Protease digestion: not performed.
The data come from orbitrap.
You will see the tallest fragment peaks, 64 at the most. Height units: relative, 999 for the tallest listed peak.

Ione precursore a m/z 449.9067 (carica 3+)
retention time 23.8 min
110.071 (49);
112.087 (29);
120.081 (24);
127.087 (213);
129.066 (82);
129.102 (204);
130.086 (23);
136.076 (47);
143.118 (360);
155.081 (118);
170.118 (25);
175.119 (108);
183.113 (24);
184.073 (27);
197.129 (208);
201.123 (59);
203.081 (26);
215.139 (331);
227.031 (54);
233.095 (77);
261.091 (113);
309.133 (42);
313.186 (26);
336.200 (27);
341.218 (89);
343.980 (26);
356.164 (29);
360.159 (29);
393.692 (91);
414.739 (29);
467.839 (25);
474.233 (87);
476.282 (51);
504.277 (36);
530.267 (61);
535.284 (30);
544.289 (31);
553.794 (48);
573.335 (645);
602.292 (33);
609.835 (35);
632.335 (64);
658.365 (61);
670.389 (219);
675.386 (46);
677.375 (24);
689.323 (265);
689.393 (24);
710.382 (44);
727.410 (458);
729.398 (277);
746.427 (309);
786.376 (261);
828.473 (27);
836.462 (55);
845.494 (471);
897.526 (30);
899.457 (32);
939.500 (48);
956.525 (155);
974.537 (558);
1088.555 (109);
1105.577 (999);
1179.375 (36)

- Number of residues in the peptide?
  Residue count: 11.

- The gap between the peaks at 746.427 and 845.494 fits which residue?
  Between the peaks lies a gap of 99.067, matching valine (V), for which the residue mass is 99.068.

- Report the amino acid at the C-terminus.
  Arginine (R)

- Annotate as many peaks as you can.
  175.119 (y1 +R), 675.386 (y5), 746.427 (y6 +A), 845.494 (y7 +V), 974.537 (y8 +E), 1105.577 (y9 +M), 609.835 (y10 2+ +I), 530.267 (y4-NH3), 658.365 (y5-NH3), 729.398 (y6-NH3), 828.473 (y7-NH3), 414.739 (y7-NH3 2+), 956.525 (y8-H2O), 1088.555 (y9-NH3), 544.289 (y9-H2O 2+), 356.164 (b3-H2O), 215.139 (a2), 233.095 (int(ME-CO)), 261.091 (int(ME)), 360.159 (int(MEV)), 112.087 (Imm-R-NH3)

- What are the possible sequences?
  EIMEVAKERSR, 99%
Apparently also in the isolation window: AVGPPTTVR/2 at m/z 449.26, with 476.282 (y4), 573.335 (y5), 670.389 (y6), 727.410 (y7)